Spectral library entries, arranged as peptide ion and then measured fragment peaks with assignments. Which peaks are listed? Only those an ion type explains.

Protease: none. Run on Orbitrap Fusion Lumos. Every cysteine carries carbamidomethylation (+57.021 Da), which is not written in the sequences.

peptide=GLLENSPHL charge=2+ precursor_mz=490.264
809.4130 1.00 (y7)
696.3290 0.78 (y6)
143.1180 0.64 (a2)
567.2870 0.51 (y5)
366.2120 0.45 (y3)
678.3180 0.45 (y6-H2O)
171.1120 0.21 (b2)
269.1600 0.19 (y2)
243.1330 0.16 (int(LE))
215.1390 0.13 (int(LE-CO))
453.2440 0.12 (y4)
235.1190 0.10 (int(PH))
550.2600 0.08 (y5-NH3)
284.1960 0.07 (b3)
791.4050 0.07 (y7-H2O)
792.3900 0.05 (y7-NH3)
549.2750 0.05 (y5-H2O)
110.0710 0.04 (imm. H)
132.1020 0.04 (y1)
102.0550 0.04 (imm. E)
436.1930 0.04 (int(NSPH))
348.2010 0.03 (y3-H2O)
Chance of being right: 0.99

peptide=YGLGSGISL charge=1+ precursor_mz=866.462
517.2390 1.00 (b6-H2O)
507.2540 0.75 (a6)
315.1650 0.70 (int(GLGS))
219.1330 0.57 (y2)
136.0750 0.56 (imm. Y)
630.3230 0.40 (b7-H2O)
258.1440 0.38 (int(LGS))
221.0910 0.38 (b2)
535.2490 0.34 (b6)
460.2180 0.32 (b5-H2O)
450.2330 0.27 (a5)
334.1750 0.25 (b3)
184.0710 0.23 (int(GSG-H2O))
201.1230 0.22 (y2-H2O)
391.1960 0.22 (b4)
717.3540 0.17 (b8-H2O)
478.2280 0.16 (b5)
515.2790 0.15 (y6-H2O)
202.0810 0.14 (int(GSG))
Chance of being right: 0.99